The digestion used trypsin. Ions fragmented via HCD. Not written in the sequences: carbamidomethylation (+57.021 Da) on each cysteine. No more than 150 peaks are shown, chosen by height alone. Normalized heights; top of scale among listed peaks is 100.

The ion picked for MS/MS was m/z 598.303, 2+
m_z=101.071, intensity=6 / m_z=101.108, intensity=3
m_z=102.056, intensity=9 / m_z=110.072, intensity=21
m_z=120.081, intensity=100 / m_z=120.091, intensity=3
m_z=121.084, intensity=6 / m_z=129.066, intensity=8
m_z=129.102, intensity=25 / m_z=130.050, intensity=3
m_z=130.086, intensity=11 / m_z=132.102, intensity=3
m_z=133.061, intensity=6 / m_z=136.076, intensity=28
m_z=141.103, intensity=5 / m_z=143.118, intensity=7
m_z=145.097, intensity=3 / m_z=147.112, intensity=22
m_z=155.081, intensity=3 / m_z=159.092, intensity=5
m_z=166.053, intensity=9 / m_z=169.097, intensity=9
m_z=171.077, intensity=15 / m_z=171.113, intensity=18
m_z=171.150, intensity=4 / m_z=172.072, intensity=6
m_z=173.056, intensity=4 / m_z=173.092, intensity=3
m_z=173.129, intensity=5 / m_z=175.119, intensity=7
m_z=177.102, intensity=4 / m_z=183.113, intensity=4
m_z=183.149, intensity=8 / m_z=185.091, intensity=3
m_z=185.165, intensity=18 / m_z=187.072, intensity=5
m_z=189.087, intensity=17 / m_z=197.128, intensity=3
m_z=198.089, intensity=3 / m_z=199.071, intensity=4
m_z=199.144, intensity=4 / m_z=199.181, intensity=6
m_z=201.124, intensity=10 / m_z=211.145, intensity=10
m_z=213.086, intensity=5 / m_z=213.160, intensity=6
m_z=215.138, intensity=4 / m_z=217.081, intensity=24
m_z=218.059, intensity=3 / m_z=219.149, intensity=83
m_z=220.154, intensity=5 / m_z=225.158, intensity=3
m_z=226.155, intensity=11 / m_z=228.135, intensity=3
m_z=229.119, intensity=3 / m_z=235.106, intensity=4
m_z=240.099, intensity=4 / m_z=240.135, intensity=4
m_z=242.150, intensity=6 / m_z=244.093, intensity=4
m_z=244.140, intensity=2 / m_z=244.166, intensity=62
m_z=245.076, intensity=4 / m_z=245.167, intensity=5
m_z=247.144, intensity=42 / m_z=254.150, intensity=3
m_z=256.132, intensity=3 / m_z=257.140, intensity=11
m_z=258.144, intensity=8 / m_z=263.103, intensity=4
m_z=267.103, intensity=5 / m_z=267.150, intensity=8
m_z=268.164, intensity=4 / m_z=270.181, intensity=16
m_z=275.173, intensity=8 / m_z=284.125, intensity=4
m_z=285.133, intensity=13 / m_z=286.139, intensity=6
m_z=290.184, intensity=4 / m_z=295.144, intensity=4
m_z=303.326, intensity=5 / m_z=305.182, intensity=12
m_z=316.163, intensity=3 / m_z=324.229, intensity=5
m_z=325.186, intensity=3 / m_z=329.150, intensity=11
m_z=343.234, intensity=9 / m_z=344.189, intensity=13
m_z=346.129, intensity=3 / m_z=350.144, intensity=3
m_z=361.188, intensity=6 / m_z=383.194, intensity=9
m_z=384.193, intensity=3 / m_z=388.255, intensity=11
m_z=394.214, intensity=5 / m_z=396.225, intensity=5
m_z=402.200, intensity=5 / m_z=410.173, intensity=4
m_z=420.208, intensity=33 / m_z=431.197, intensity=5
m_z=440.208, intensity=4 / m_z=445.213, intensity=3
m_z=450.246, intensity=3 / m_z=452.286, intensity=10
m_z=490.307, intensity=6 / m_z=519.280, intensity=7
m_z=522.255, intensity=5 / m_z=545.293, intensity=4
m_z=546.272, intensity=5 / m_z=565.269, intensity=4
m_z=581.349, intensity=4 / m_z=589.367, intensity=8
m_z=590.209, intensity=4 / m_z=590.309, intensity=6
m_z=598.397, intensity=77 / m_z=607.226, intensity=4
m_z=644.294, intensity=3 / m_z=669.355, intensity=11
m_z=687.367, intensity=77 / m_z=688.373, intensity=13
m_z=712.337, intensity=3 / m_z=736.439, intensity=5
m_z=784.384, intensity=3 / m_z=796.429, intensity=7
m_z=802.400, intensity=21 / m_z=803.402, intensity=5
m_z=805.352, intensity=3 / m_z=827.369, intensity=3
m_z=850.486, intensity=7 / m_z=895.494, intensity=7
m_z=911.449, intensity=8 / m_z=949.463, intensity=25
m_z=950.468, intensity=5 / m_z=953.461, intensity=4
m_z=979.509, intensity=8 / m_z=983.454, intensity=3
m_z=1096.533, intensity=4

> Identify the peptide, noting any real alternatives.
TDENFVFVPK
Confidence in the match: almost certain

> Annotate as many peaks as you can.
147.112: y1, 244.166: y2, 343.234: y3, 490.307: y4, 589.367: y5, 736.439: y6, 850.486: y7, 979.509: y8, 217.081: b2, 346.129: b3, 607.226: b5, 129.102: y1-H2O, 130.086: y1-NH3, 226.155: y2-H2O, 199.071: b2-H2O, 590.209: b5-NH3, 189.087: a2, 361.188: int(NFV), 394.214: int(FVF), 101.108: K immonium, 102.056: E immonium, 120.081: F immonium, 121.084: F immonium M+1, 245.167: y2 M+1